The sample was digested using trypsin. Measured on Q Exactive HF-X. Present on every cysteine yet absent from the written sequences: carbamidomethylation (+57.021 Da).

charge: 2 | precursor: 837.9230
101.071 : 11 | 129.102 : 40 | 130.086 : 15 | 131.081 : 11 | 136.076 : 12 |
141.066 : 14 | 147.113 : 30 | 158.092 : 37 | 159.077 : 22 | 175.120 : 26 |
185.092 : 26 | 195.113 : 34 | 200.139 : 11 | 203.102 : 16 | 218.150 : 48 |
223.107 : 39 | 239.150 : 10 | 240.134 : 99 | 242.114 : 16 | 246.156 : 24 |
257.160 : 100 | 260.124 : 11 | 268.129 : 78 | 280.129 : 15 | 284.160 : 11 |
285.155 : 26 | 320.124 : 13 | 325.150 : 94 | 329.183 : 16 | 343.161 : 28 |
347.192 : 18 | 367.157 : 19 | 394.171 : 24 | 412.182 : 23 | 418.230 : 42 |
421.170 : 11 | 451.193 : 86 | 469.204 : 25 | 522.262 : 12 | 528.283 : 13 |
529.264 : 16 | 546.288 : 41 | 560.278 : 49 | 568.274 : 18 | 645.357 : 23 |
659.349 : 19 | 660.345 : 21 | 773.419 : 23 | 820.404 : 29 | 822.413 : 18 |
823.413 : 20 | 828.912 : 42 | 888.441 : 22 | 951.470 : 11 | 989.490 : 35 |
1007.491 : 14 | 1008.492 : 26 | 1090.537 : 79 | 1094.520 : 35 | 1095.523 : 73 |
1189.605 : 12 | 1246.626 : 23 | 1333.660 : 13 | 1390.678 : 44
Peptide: unidentified
Observed mass: 1673.831 Da